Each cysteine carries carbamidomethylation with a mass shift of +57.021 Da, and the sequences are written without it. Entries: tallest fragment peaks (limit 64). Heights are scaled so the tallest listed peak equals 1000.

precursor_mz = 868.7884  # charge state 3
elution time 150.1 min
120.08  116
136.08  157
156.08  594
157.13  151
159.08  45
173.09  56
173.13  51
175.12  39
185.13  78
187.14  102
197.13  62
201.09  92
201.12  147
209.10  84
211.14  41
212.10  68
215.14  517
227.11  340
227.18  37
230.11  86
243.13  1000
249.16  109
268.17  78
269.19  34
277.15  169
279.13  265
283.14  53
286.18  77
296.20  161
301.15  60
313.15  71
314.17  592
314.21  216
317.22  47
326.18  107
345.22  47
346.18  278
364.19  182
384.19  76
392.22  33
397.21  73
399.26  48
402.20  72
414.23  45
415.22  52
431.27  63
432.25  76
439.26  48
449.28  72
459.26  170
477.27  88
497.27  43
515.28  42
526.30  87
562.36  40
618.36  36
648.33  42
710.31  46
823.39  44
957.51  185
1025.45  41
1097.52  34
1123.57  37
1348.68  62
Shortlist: {"IEAITGATAIESVHEQSDLISLVAH": 0.90}
PTMs: none | Molecular formula: C113H186N30O40 | Intensity explained: 60% | Protein: Alanine--tRNA ligase (alaS, B4EUV7) | Precursor neutral mass: 2603.343 Da | Order not fixed by the main ion series: I1-E2, I4-V13, H14-I20
Fragment annotation:
mz,ion
156.08,y1
157.13,internal AI-CO
159.08,internal TG
173.09,internal AT
173.13,internal IS-CO
185.13,internal AI
201.09,internal EA
201.12,internal IS
209.10,y2-H2O
212.10,internal TGA-H2O
215.14,a2
227.11,y2
227.18,internal LI
230.11,internal TGA
243.13,b2
286.18,a3
296.20,internal LIS-H2O
301.15,internal GATA
314.17,b3
314.21,internal LIS
326.18,y3
415.22,internal EAIT
439.26,y4
526.30,y5
1348.68,y12

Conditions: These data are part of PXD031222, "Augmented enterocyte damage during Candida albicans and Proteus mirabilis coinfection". Species listed for the study: Candida albicans and Proteus mirabilis HI4320. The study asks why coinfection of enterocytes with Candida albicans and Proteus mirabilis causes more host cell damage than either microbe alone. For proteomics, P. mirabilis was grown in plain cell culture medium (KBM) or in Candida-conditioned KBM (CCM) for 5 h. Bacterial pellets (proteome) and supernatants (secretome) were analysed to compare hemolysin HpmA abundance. Experimental condition: strain: HI4320; medium: KBM cell culture medium; treatment: none (unconditioned medium); time: 5 h. The digesting enzyme was trypsin. Analysis was carried out on Q Exactive HF.